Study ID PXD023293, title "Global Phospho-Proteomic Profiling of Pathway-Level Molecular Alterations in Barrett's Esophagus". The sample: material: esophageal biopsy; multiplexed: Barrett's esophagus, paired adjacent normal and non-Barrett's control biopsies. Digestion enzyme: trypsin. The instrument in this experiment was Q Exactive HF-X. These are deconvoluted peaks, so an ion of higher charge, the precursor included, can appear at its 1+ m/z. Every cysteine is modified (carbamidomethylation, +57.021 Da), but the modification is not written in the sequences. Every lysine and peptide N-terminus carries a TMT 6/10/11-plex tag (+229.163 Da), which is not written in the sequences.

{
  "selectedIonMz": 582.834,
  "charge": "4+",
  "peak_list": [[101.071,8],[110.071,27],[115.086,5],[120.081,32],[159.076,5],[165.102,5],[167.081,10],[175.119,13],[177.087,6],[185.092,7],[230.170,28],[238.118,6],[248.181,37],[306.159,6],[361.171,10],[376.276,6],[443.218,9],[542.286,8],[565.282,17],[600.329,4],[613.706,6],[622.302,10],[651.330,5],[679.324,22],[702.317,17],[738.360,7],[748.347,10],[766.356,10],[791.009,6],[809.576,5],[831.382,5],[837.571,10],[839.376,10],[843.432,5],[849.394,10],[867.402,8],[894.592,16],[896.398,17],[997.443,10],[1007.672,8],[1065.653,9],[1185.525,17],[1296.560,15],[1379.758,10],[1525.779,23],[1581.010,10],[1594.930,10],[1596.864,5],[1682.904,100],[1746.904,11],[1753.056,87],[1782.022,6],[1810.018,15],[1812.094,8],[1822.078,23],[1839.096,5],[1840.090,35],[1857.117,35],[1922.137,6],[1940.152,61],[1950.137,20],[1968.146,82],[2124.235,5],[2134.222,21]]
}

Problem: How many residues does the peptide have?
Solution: Residues: 16.

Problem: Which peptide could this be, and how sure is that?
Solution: IKHGLSEKGDSQPSAS
Est. probability: 99%

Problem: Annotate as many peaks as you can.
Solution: 101.071 (immonium Q); 110.071 (immonium H); 159.076 (y2-H2O+); 177.087 (y2+); 230.170 (whole tag); 361.171 (y4+); 791.009 (b8++); 809.576 (a3+); 837.571 (b3+); 894.592 (b4+); 1007.672 (b5+); 1581.010 (b8+); 1753.056 (b10+); 1812.094 (a11+); 1822.078 (b11-H2O+); 1840.090 (b11+); 1940.152 (a12+); 1950.137 (b12-H2O+); 1968.146 (b12+); 2134.222 (b14-H2O+)

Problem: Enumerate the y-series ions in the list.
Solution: y2 and y4.

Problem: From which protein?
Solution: OCIA domain-containing protein 2 (OCIAD2, Q56VL3), residues 139 to 154.